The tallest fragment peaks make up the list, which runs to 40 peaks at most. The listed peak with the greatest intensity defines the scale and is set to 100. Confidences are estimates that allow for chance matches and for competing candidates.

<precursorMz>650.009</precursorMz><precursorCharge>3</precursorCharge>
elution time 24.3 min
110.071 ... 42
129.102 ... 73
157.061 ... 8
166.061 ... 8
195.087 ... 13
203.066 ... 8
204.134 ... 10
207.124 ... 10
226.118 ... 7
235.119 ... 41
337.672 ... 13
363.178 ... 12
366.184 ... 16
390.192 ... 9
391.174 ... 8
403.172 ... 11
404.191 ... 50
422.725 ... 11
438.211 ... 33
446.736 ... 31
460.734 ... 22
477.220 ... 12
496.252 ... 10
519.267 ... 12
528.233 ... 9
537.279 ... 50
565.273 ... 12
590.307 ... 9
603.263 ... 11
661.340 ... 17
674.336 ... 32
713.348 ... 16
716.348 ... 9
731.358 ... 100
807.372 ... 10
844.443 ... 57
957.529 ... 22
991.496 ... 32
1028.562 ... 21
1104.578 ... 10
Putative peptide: SDKPHQNLAIIGHVD[Dehydrated]HGK, probability 85%
Molecular formula: C85H134N28O25
Calculated mass: 1947.0075 Da
Matched intensity: 88%
Precursor neutral mass: 1947.005 Da
Fragment ions: [(204.13, "y2"), (438.21, "y4"), (537.28, "y5"), (674.34, "y6"), (337.67, "y6^2"), (731.36, "y7"), (366.18, "y7^2"), (844.44, "y8"), (422.73, "y8^2"), (957.53, "y9"), (1028.56, "y10"), (203.07, "b2"), (565.27, "b5"), (807.37, "b7"), (404.19, "b7^2"), (460.73, "b8^2"), (991.50, "b9"), (496.25, "b9^2"), (1104.58, "b10"), (129.10, "y1-H2O"), (519.27, "y5-H2O"), (713.35, "y7-H2O"), (195.09, "internal GH"), (207.12, "internal PH-CO"), (235.12, "internal PH"), (363.18, "internal PHQ"), (391.17, "internal GHVD[Dehydrated]"), (477.22, "internal PHQN"), (590.31, "internal PHQNL"), (661.34, "internal PHQNLA"), (110.07, "imm(H)")]

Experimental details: Taxonomy: Haloferax volcanii. The study maps the protein-protein interaction network of archaeal translation initiation factors and RNA polymerase subunits in Haloferax volcanii. N-terminally His6-tagged baits were overproduced in deletion or wild-type strains, affinity isolated under high salt, and co-isolated proteins identified by LC-MS/MS, with DHFR-overproducing and empty-vector strains as negative controls, in three biological replicates. The sample: material: cytoplasmic extract, nickel affinity eluate; extract: His6-tag co-affinity isolation, tryptic digest. Cleavage enzyme: trypsin. Fragmentation was carried out by HCD, with LTQ Orbitrap Velos as the instrument.